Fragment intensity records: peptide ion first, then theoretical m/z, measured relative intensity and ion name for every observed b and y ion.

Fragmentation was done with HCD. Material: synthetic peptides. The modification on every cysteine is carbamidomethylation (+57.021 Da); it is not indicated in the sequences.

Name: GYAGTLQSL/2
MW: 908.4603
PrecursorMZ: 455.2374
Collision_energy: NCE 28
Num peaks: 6
132.102 67 y1
219.134 100 y2
347.193 5 y3
563.282 18 b6
691.341 42 b7
778.373 24 b8

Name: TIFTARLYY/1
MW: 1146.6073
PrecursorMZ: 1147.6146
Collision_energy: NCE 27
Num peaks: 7
215.139 17 b2
463.255 17 b4
534.292 12 b5
614.330 18 y4
685.367 19 y5
690.393 100 b6
803.477 43 b7

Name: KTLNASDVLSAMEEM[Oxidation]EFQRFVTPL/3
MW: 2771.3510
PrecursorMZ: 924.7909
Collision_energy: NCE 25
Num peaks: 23
132.102 1 y1
229.155 100 y2
330.202 41 y3
504.287 2 y8++
528.314 1 b5
550.801 1 b11++
616.321 1 b12++
680.842 2 b13++
730.373 1 b7
732.440 2 y6
745.364 2 b14++
829.441 2 b8
883.403 1 b16++
942.525 3 b9
956.937 1 b17++
1020.966 2 b18++
1029.557 1 b10
1099.017 8 b19++
1100.595 2 b11
1172.551 10 b20++
1222.085 39 b21++
1231.635 3 b12
1272.609 47 b22++

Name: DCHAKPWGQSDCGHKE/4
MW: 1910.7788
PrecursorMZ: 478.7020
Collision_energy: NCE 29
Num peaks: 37
148.060 19 y1
207.111 3 y3++
235.622 6 y4++
276.065 18 b2
276.155 22 y2
306.632 10 b5++
315.637 63 y5++
355.158 4 b6++
360.828 2 b9+++
373.150 3 y6++
413.124 22 b3
413.214 10 y3
416.666 7 y7++
428.181 5 b11+++
434.184 41 y11+++
448.198 9 b7++
470.236 24 y4
476.708 5 b8++
476.882 4 y12+++
480.696 2 y8++
484.161 17 b4
500.561 7 y13+++
509.206 24 y9++
540.738 12 b9++
546.248 100 y14+++
584.254 17 b10++
588.916 11 b15+++
602.246 14 y10++
612.256 12 b5
630.266 25 y5
641.767 40 b11++
650.772 32 y11++
745.293 5 y6
750.338 3 y13++
832.325 8 y7
895.388 2 b7
1017.405 3 y9

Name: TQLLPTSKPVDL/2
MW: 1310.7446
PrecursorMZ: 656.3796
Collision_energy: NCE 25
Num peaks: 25
132.102 1 y1
230.114 36 b2
247.129 4 y2
343.198 62 b3
428.742 4 y8++
443.250 4 y4
456.282 24 b4
483.785 1 b9++
485.284 1 y9++
533.319 1 b10++
541.826 1 y10++
553.334 1 b5
571.345 2 y5
590.832 3 b11++
605.856 1 y11++
654.382 1 b6
658.377 2 y6
741.414 1 b7
759.425 2 y7
856.477 100 y8
869.509 1 b8
969.562 18 y9
1065.630 4 b10
1082.646 18 y10
1180.657 1 b11

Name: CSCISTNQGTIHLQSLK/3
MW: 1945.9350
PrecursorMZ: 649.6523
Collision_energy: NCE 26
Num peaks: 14
147.113 10 y1
248.070 15 b2
363.219 3 y6++
408.101 16 b3
521.185 5 b4
619.846 10 y11++
670.370 18 y12++
713.886 100 y13++
725.430 5 y6
736.835 4 b13++
770.428 34 y14++
850.443 56 y15++
893.959 14 y16++
996.584 10 y9

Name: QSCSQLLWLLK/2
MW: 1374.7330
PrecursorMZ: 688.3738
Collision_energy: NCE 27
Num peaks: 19
147.113 53 y1
216.098 28 b2
260.197 59 y2
373.281 68 y3
376.129 17 b3
463.161 12 b4
559.360 100 y4
580.828 16 y9++
591.219 4 b5
624.344 3 y10++
672.444 78 y5
785.528 73 y6
817.387 7 b7
913.587 34 y7
1000.619 64 y8
1003.467 5 b8
1160.650 45 y9
1229.635 5 b10
1247.682 21 y10

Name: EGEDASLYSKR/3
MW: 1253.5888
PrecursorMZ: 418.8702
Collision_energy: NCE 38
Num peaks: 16
175.119 34 y1
187.071 21 b2
195.627 2 y3++
277.158 14 y4++
303.214 8 y2
316.114 1 b3
333.700 9 y5++
377.216 11 y6++
390.246 56 y3
412.735 5 y7++
470.248 2 y8++
553.309 100 y4
666.393 26 y5
753.425 24 y6
824.462 5 y7
939.489 3 y8

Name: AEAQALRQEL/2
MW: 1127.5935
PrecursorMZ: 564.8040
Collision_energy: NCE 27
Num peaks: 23
132.102 8 y1
201.087 86 b2
261.145 2 y2
272.124 23 b3
370.706 1 b7++
389.203 3 y3
400.183 11 b4
429.246 5 y7++
434.735 6 b8++
464.764 12 y8++
471.220 11 b5
499.257 10 b9++
529.285 2 y9++
545.304 41 y4
584.304 4 b6
658.388 50 y5
729.425 100 y6
740.405 18 b7
857.484 43 y7
868.464 14 b8
928.521 76 y8
997.506 11 b9
1057.564 2 y9

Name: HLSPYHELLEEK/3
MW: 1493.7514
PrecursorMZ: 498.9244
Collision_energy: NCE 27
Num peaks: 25
147.113 35 y1
251.150 78 b2
276.155 73 y2
338.182 17 b3
368.182 69 b6++
405.198 9 y3
432.704 99 b7++
435.235 7 b4
449.237 41 y7++
489.246 72 b8++
518.282 23 y4
530.769 7 y8++
545.788 45 b9++
579.295 31 y9++
598.298 75 b5
610.309 97 b10++
622.812 100 y10++
631.366 49 y5
674.830 31 b11++
679.354 35 y11++
735.357 4 b6
760.409 81 y6
897.468 22 y7
977.484 2 b8
1157.584 3 y9

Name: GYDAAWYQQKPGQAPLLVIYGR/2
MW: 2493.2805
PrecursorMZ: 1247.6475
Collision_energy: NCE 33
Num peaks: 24
175.119 3 y1
232.140 3 y2
336.119 4 b3
395.204 8 y3
407.156 3 b4
478.193 12 b5
508.288 12 y4
607.356 6 y5
664.273 9 b6
706.425 2 y13++
720.440 4 y6
827.336 6 b7
916.015 4 y16++
930.577 16 y8
955.394 2 b8
1001.614 9 y9
1009.055 3 y17++
1080.092 4 y19++
1186.694 6 y11
1283.747 100 y12
1411.842 17 y13
1539.901 9 y14
1667.959 8 y15
1831.022 5 y16

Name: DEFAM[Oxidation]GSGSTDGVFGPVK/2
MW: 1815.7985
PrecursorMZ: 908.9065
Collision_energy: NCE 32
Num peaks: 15
147.113 32 y1
245.077 100 b2
343.234 29 y3
392.145 74 b3
400.255 79 y4
463.182 43 b4
547.324 80 y5
703.414 50 y7
818.441 23 y8
919.488 23 y9
1006.520 27 y10
1063.542 56 y11
1150.574 32 y12
1207.595 93 y13
1354.631 17 y14

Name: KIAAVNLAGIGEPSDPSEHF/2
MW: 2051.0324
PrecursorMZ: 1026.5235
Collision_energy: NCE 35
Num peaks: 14
303.145 48 y2
313.223 4 b3
384.261 6 b4
432.188 9 y3
483.329 9 b5
519.220 5 y4
597.372 5 b6
616.273 100 y5
781.493 6 b8
838.515 6 b9
915.384 35 y8
951.599 11 b10
1101.448 15 y10
1271.554 8 y12